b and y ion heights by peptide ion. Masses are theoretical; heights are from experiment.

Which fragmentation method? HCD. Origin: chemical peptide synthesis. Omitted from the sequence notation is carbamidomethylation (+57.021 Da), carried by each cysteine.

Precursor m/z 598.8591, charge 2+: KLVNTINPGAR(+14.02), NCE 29
MZ 189.135 INT 11.0 "y1"
MZ 242.186 INT 16.0 "b2"
MZ 317.193 INT 1.0 "y3"
MZ 341.255 INT 22.0 "b3"
MZ 414.246 INT 28.0 "y4"
MZ 428.735 INT 2.0 "y8 2+"
MZ 455.298 INT 4.0 "b4"
MZ 478.270 INT 3.0 "y9 2+"
MZ 528.289 INT 39.0 "y5"
MZ 556.345 INT 5.0 "b5"
MZ 641.373 INT 35.0 "y6"
MZ 669.429 INT 6.0 "b6"
MZ 742.421 INT 34.0 "y7"
MZ 783.472 INT 7.0 "b7"
MZ 856.464 INT 86.0 "y8"
MZ 937.547 INT 3.0 "b9"
MZ 955.532 INT 100.0 "y9"
MZ 1008.584 INT 2.0 "b10"
MZ 1068.616 INT 38.0 "y10"

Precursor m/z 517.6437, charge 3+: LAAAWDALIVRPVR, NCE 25
MZ 185.128 INT 19.0 "b2"
MZ 256.166 INT 8.0 "b3"
MZ 327.203 INT 3.0 "b4"
MZ 462.311 INT 5.0 "y8 2+"
MZ 519.825 INT 12.0 "y9 2+"
MZ 612.864 INT 40.0 "y10 2+"
MZ 648.383 INT 30.0 "y11 2+"
MZ 683.901 INT 100.0 "y12 2+"
MZ 719.420 INT 29.0 "y13 2+"

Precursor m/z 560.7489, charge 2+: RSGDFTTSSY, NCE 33
MZ 182.081 INT 100.0 "y1"
MZ 269.113 INT 66.0 "y2"
MZ 301.162 INT 1.0 "b3"
MZ 332.656 INT 12.0 "b6 2+"
MZ 356.145 INT 7.0 "y3"
MZ 416.189 INT 52.0 "b4"
MZ 457.193 INT 1.0 "y4"
MZ 563.257 INT 51.0 "b5"
MZ 664.305 INT 46.0 "b6"
MZ 765.353 INT 40.0 "b7"
MZ 852.385 INT 44.0 "b8"
MZ 939.417 INT 37.0 "b9"

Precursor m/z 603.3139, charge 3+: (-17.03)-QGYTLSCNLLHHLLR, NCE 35
MZ 169.061 INT 3.0 "b2"
MZ 175.119 INT 13.0 "y1"
MZ 269.677 INT 2.0 "y4 2+"
MZ 288.203 INT 8.0 "y2"
MZ 332.124 INT 11.0 "b3"
MZ 338.206 INT 7.0 "y5 2+"
MZ 394.748 INT 3.0 "y6 2+"
MZ 401.287 INT 11.0 "y3"
MZ 433.172 INT 33.0 "b4"
MZ 451.290 INT 3.0 "y7 2+"
MZ 508.312 INT 9.0 "y8 2+"
MZ 538.346 INT 34.0 "y4"
MZ 546.256 INT 2.0 "b5"
MZ 588.327 INT 19.0 "y9 2+"
MZ 631.843 INT 100.0 "y10 2+"
MZ 675.405 INT 41.0 "y5"
MZ 688.385 INT 32.0 "y11 2+"
MZ 738.909 INT 12.0 "y12 2+"
MZ 788.489 INT 24.0 "y6"
MZ 901.573 INT 7.0 "y7"
MZ 1015.616 INT 11.0 "y8"
MZ 1175.647 INT 3.0 "y9"
MZ 1262.679 INT 2.0 "y10"

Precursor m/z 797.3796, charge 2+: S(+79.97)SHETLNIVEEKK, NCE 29
MZ 147.113 INT 21.0 "y1"
MZ 275.208 INT 49.0 "y2"
MZ 392.097 INT 16.0 "b3"
MZ 404.250 INT 25.0 "y3"
MZ 521.139 INT 19.0 "b4"
MZ 533.293 INT 39.0 "y4"
MZ 622.187 INT 8.0 "b5"
MZ 632.361 INT 28.0 "y5"
MZ 670.364 INT 71.0 "y11 2+"
MZ 713.880 INT 35.0 "y12 2+"
MZ 735.271 INT 5.0 "b6"
MZ 745.445 INT 11.0 "y6"
MZ 859.488 INT 31.0 "y7"
MZ 962.398 INT 11.0 "b8"
MZ 972.572 INT 29.0 "y8"
MZ 1061.466 INT 11.0 "b9"
MZ 1073.620 INT 63.0 "y9"
MZ 1190.509 INT 8.0 "b10"
MZ 1202.663 INT 100.0 "y10"
MZ 1319.552 INT 12.0 "b11"

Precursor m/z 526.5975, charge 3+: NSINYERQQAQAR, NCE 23
MZ 202.082 INT 14.0 "b2"
MZ 315.166 INT 10.0 "b3"
MZ 374.215 INT 2.0 "y3"
MZ 429.239 INT 3.0 "y7 2+"
MZ 445.252 INT 3.0 "y4"
MZ 493.760 INT 10.0 "y8 2+"
MZ 567.270 INT 1.0 "b9 2+"
MZ 573.310 INT 1.0 "y5"
MZ 575.292 INT 17.0 "y9 2+"
MZ 632.313 INT 100.0 "y10 2+"
MZ 688.855 INT 61.0 "y11 2+"
MZ 732.371 INT 13.0 "y12 2+"

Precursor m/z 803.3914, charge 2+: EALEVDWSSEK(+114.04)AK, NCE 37
MZ 147.113 INT 9.0 "y1"
MZ 201.087 INT 100.0 "b2"
MZ 218.150 INT 10.0 "y2"
MZ 314.171 INT 51.0 "b3"
MZ 443.214 INT 24.0 "b4"
MZ 460.288 INT 60.0 "y3"
MZ 589.330 INT 19.0 "y4"
MZ 676.362 INT 46.0 "y5"
MZ 763.394 INT 72.0 "y6"
MZ 949.474 INT 63.0 "y7"
MZ 1064.501 INT 68.0 "y8"
MZ 1163.569 INT 41.0 "y9"
MZ 1292.612 INT 18.0 "y10"
MZ 1405.696 INT 5.0 "y11"

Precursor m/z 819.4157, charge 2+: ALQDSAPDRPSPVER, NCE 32
MZ 175.119 INT 33.0 "y1"
MZ 185.128 INT 4.0 "b2"
MZ 304.162 INT 2.0 "y2"
MZ 313.187 INT 4.0 "b3"
MZ 420.738 INT 45.0 "y7 2+"
MZ 428.214 INT 3.0 "b4"
MZ 500.283 INT 4.0 "y4"
MZ 515.246 INT 2.0 "b5"
MZ 526.778 INT 7.0 "y9 2+"
MZ 562.296 INT 7.0 "y10 2+"
MZ 586.283 INT 4.0 "b6"
MZ 605.812 INT 100.0 "y11 2+"
MZ 663.326 INT 3.0 "y12 2+"
MZ 684.367 INT 23.0 "y6"
MZ 727.355 INT 4.0 "y13 2+"
MZ 783.897 INT 2.0 "y14 2+"
MZ 840.469 INT 12.0 "y7"
MZ 954.464 INT 7.0 "b9"
MZ 1138.549 INT 2.0 "b11"
MZ 1334.670 INT 2.0 "b13"
MZ 1463.713 INT 11.0 "b14"